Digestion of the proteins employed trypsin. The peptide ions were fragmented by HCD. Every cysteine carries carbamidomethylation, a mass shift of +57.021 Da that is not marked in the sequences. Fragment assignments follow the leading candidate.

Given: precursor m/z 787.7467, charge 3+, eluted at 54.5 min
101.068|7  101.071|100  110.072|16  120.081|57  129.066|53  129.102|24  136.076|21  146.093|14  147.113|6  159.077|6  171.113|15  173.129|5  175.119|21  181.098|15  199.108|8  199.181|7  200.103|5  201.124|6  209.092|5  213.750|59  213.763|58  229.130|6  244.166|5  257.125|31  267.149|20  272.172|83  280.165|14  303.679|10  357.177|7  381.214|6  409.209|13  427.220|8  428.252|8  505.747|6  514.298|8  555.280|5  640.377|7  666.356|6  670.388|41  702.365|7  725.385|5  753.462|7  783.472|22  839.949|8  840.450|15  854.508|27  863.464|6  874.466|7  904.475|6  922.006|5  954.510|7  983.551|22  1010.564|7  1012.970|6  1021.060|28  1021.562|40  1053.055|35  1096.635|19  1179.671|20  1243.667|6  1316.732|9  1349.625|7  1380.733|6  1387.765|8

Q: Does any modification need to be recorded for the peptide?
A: Yes, list oxidation on M13.

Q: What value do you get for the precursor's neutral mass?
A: The neutral mass is 2360.218 Da, from (m/z − 1.00728) × 3.

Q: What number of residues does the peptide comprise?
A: 23 residues.

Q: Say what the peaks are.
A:
101.071 → a2
110.072 → H immonium
129.066 → b2
171.113 → int(VA)
173.129 → int(TV-CO)
175.119 → y1
181.098 → int(PT-H2O)
199.108 → int(PT)
200.103 → int(AQ)
201.124 → int(TV)
229.130 → a3
257.125 → b3
272.172 → y2
357.177 → int(VEAG)
427.220 → int(PTVE)
514.298 → y4
555.280 → int(PTVEAG)
670.388 → y6
783.472 → y7
839.949 → y16^2+
840.450 → y16^2+ 13C
854.508 → y8
904.475 → y17^2+
983.551 → y9
1021.060 → y20-CH4SO^2+
1021.562 → y20-CH4SO^2+ 13C
1053.055 → y20^2+
1096.635 → y10
1179.671 → y11-CH4SO
1243.667 → y11
1316.732 → y12-CH4SO
1380.733 → y12
1387.765 → y13-CH4SO

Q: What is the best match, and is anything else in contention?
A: GAQPTVEAGVAHM[+15.9949]IEALGVLEPR, 99%

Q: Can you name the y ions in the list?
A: y1, y2, y4, y6, y7, y8, y9, y10, y11, y12, y16, y17 and y20.